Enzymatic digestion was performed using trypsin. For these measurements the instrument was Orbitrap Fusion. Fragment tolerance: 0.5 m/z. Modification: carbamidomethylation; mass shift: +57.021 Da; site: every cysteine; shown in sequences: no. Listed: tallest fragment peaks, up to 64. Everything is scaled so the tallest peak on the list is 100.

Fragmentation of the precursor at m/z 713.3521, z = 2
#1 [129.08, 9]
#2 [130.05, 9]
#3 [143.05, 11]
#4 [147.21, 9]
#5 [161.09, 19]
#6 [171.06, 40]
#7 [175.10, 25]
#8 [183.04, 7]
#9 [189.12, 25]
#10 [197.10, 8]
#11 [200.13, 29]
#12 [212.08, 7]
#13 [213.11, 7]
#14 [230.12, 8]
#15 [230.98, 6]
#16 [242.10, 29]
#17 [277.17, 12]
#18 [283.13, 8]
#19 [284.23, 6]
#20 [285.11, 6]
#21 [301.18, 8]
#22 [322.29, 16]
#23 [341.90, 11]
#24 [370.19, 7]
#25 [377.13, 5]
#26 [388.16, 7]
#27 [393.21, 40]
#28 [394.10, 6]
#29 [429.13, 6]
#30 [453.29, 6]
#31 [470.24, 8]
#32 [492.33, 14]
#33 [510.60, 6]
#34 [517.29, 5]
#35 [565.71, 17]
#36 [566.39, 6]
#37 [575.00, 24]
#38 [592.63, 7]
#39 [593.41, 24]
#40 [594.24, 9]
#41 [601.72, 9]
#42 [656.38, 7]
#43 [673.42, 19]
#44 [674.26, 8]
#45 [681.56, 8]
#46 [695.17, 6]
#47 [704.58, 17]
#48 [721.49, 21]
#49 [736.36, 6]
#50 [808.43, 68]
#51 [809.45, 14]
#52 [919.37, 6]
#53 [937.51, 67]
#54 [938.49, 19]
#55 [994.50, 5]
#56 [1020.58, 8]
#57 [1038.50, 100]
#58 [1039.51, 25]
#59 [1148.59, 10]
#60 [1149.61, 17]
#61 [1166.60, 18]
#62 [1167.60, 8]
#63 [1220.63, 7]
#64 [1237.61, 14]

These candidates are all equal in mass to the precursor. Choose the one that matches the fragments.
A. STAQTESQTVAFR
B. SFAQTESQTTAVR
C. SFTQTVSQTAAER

Candidate A. The matched b and y ions number 13 for A, 1 for B and 2 for C.

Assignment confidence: 0.99
Explained peaks: 161.09 a2, 171.06 b2-H2O, 175.10 y1, 189.12 b2, 242.10 b3-H2O, 322.29 y2, 370.19 b4-H2O, 388.16 b4, 393.21 y3, 394.10 y3+i, 492.33 y4, 575.00 y10-H2O^2, 593.41 y5, 594.24 y5+i, 704.58 precursor-H2O^2, 721.49 y6, 808.43 y7, 809.45 y7+i, 937.51 y8, 938.49 y8+i, 1020.58 y9-H2O, 1038.50 y9, 1039.51 y9+i, 1148.59 y10-H2O, 1149.61 y10-NH3, 1166.60 y10, 1167.60 y10+i, 1220.63 y11-NH3, 1237.61 y11